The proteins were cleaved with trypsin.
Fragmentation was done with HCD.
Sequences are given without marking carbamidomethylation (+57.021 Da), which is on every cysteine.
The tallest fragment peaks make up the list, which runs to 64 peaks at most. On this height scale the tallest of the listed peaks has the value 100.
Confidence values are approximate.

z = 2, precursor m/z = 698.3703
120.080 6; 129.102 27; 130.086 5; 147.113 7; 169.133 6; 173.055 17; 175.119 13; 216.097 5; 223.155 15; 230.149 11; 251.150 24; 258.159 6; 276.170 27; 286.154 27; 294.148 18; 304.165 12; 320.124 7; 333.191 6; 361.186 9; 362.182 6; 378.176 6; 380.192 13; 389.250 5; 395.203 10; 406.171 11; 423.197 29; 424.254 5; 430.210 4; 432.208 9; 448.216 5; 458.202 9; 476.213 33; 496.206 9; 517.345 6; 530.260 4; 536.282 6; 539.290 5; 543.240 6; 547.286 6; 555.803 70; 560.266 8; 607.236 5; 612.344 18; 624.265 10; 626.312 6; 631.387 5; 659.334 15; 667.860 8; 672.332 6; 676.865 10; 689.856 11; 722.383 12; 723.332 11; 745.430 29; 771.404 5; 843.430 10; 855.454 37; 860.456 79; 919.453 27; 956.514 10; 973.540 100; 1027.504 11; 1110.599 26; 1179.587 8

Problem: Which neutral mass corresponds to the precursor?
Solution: The value is 1394.726 Da, the product of (m/z − 1.00728) and 2.

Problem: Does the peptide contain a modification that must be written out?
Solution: Yes. Modification(s): carbamylation on the N-terminus.

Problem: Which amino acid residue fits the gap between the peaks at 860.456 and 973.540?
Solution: That is a gap of 113.084, so it matches leucine or isoleucine (L/I) (residue mass 113.084).

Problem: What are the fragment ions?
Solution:
  175.119 y1 +R
  389.250 y3 +LT
  517.345 y4 +K
  631.387 y5 +N
  745.430 y6 +N
  860.456 y7 +D
  973.540 y8 +L
  1110.599 y9 +H
  555.803 y9^2
  612.344 y10^2 +L
  173.055 b1 +[Carbamyl]-E
  423.197 b3 +LH
  536.282 b4 +L
  843.430 y7-NH3
  956.514 y8-NH3
  547.286 y9-NH3^2
  395.203 a3
  689.856 precursor-NH3^2
  223.155 int. LH-CO
  251.150 int. LH

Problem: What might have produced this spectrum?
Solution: [Carbamyl]-ELHLDNNKLTR
How sure: 0.99
Other candidates: none close

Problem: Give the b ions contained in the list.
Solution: b1, b3 and b4.

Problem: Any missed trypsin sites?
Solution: The chain stayed uncut after K8, which makes 1.

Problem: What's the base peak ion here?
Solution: The ion observed at m/z 973.540 is y8. It represents the last 8 residues (LDNNKLTR), charge 1+.